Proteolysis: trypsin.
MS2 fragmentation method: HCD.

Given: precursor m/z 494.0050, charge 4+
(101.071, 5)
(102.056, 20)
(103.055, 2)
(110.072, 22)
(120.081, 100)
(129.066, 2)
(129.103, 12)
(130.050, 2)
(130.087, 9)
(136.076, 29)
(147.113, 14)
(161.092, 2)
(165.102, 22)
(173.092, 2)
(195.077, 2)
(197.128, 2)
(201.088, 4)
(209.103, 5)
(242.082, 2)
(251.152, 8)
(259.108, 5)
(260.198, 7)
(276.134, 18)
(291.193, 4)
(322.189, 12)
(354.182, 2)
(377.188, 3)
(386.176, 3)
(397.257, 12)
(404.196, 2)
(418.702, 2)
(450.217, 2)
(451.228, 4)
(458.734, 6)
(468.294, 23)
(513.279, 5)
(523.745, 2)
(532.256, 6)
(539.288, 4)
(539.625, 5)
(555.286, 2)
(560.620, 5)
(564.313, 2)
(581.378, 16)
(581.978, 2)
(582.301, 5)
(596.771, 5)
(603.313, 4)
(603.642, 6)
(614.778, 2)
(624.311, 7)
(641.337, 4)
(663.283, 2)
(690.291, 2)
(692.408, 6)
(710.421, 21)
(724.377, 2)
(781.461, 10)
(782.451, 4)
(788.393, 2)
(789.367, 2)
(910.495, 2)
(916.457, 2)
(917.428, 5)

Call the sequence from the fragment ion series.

A precursor at m/z 494.0050 with charge 4+ means a neutral mass of 1971.991 Da.

y series | from C-terminus | start H2O + H+ (19.018):
y1 147.113: +128.095 = K
y2 260.198: +113.085 = L/I
y3 397.257: +137.059 = H
y4 468.294: +71.037 = A
y5 581.378: +113.084 = L/I
y6 710.421: +129.043 = E
y7 781.461: +71.040 = A
y8 910.495: +129.034 = E
Whole peptide (MH+) minus the last y ion: 1062.50 = a gap, left open

With a proton (1.007) as the starting point, the b ladder from the N-terminus reads:
b2 276.134: +275.127 = maybe F + Q, or K + M(+15.99); order not shown
b3 404.196: +128.062 = Q
b? 788.393: +384.197 = a gap, left open
b? 916.457: +128.064 = Q

Between the cleavages of b 916.457 and y 910.495, by the precursor mass: 147.05 = M(+15.99)

From these steps alone: {275.127}Q{384.197}QM[Oxidation]EAELAHLK. L is written for L/I.

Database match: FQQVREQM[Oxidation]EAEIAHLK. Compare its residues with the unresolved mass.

FQ weighs 275.127, for the gap of 275.127.
VRE weighs 384.212, for the gap of 384.197.
Calculated mass 1971.984 Da; observed 1971.991 Da.

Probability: 0.99
What each peak is: y(1) 147.11, y(2) 260.20, y(3) 397.26, y(4) 468.29, y(5) 581.38, y(5)²⁺ 291.19, y(6) 710.42, y(7) 781.46, y(8) 910.50, b(2) 276.13, b(3) 404.20, b(6) 788.39, b(7) 916.46, b(7)²⁺ 458.73, b(8)²⁺ 532.26, b(9)²⁺ 596.77, y(1)-H2O 129.10, y(1)-NH3 130.09, y(6)-H2O 692.41, b(2)-NH3 259.11, b(3)-H2O 386.18, b(7)-NH3²⁺ 450.22, b(8)-NH3²⁺ 523.75, EA-CO internal 173.09, EA internal 201.09, AH internal 209.10, HL internal 251.15, IAH internal 322.19, EIAH internal 451.23, QVRE internal 513.28, imm. Q 101.07, imm. E 102.06, imm. H 110.07, imm. F 120.08